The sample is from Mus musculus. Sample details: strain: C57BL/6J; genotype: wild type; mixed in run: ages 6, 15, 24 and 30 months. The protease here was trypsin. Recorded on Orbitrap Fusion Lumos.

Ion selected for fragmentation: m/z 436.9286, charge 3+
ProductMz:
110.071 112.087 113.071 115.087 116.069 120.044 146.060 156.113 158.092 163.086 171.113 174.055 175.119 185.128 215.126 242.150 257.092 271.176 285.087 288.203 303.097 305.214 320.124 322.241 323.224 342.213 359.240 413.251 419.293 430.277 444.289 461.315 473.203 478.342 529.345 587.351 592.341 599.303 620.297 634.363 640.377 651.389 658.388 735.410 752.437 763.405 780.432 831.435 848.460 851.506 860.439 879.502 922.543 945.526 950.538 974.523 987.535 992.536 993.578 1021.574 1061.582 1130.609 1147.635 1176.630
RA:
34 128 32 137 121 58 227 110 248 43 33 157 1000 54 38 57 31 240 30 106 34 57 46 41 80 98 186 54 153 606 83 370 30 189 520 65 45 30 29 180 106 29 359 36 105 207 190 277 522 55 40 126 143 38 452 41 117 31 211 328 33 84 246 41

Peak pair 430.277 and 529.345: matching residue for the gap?
The gap equals 99.068 and corresponds to valine (V), which has a residue mass of 99.068.

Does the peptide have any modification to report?
Yes, this peptide carries a TMTpro tag on the N-terminus and oxidation to kynurenine on W2.

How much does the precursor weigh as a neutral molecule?
Taking the proton mass 1.00728 off the m/z and then multiplying by 3 gives 1307.764 Da.

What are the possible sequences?
- (+304.21)-RW(+3.99)EVAALR (confidence 0.90)

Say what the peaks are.
y1: 175.119
y2: 288.203
y3: 359.240
y4: 430.277
y5: 529.345
y6: 658.388
y7: 848.460
b1: 461.315
b2: 651.389
b3: 780.432
b4: 879.502
b5: 950.538
b6: 1021.574
y1-NH3: 158.092
y2-NH3: 271.176
y3-NH3: 342.213
y4-NH3: 413.251
y6-H2O: 640.377
y7-NH3: 831.435
b2-NH3: 634.363
b3-NH3: 763.405
a3: 752.437
a4: 851.506
a5: 922.543
a6: 993.578
int VA: 171.113
int AL: 185.128
int VAA: 242.150
int W(+3.99)E: 320.124
immonium R-NH3: 112.087
cleaved tag: 305.214

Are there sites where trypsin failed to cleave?
missed=1; after R1.

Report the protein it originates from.
Cytochrome b-c1 complex subunit 2, mitochondrial (Uqcrc2, Q9DB77), residues 148 to 155.

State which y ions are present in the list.
y1, y2, y3, y4, y5, y6 and y7.

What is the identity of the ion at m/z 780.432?
m/z: 780.432 | Ion: b3 | Description: the first 3 residues (RWE), charge 1+